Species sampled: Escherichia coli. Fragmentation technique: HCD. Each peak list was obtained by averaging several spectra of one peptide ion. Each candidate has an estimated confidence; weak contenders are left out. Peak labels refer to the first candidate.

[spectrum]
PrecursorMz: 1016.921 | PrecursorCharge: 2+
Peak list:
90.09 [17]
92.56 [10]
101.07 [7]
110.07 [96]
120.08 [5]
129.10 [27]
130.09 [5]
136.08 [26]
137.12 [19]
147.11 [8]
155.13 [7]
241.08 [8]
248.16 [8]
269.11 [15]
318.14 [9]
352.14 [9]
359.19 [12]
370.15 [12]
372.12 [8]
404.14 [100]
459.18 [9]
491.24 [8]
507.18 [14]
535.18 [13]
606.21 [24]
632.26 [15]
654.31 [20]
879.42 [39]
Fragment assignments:
- imm(Q), 101.07
- imm(H), 110.07
- y1-H2O, 129.10
- y1-NH3, 130.09
- imm(Y), 136.08
- y1, 147.11
- int(CH), 241.08
- y2, 248.16
- int(HM), 269.11
- int(PYG), 318.14
- y3-H2O, 359.19
- int(CHM), 372.12
- b3, 404.14
- y4, 491.24
- a4, 507.18
- b4, 535.18
- b5, 606.21
- int(PQYNE), 632.26
- y5, 654.31
- y7, 879.42
Ranked matches: {"YCHMAC(cam)PYGAPQYNETK": "99%"}
Modified residues: carbamidomethylation on C6
Explained intensity: 84%
Backbone bonds with an ion: 8 of 16
Protein: Anaerobic dimethyl sulfoxide reductase chain B (dmsB, P18776)
Protein's organism: Escherichia coli
Residues the ladder does not order: Y1-H3, C6-A10, P11-Q12, N14-E15